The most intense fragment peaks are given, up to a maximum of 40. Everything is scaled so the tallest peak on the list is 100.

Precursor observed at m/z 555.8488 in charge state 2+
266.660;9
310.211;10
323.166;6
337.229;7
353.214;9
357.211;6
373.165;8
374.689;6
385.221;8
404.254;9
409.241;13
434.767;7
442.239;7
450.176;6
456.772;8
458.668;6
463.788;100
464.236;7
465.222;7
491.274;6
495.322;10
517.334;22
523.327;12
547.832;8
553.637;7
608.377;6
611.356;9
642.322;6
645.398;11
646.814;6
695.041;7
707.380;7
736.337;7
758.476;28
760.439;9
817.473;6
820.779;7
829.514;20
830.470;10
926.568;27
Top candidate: IAPALQISIGK
Certainty: secure, 99%
Mods: none | Chemical formula: C51H91N13O14 | Error: +2.0 ppm | Share of listed intensity explained: 51% | Bonds covered: 6 of 10 | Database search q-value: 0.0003 | Observed mass: 1109.683 Da
Peak labels:
m/z 404.254: y4
m/z 517.334: y5
m/z 645.398: y6
m/z 758.476: y7
m/z 829.514: y8
m/z 926.568: y9
m/z 463.788: y9++
m/z 353.214: b4
m/z 523.327: PALQI internal

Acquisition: Origin (species): Phocaeicola dorei CL02T00C15. The study asks how Bacteroides species change Clostridioides difficile toxin expression in mixed biofilms. Proteomics compares Phocaeicola (Bacteroides) dorei biofilms grown alone with biofilms co-cultured with C. difficile, three biological replicates each. Experimental condition: strain: CL02T00C15; medium: SAB+ broth. Peptides were generated by digestion with trypsin. What were the spectra measured on? timsTOF Pro.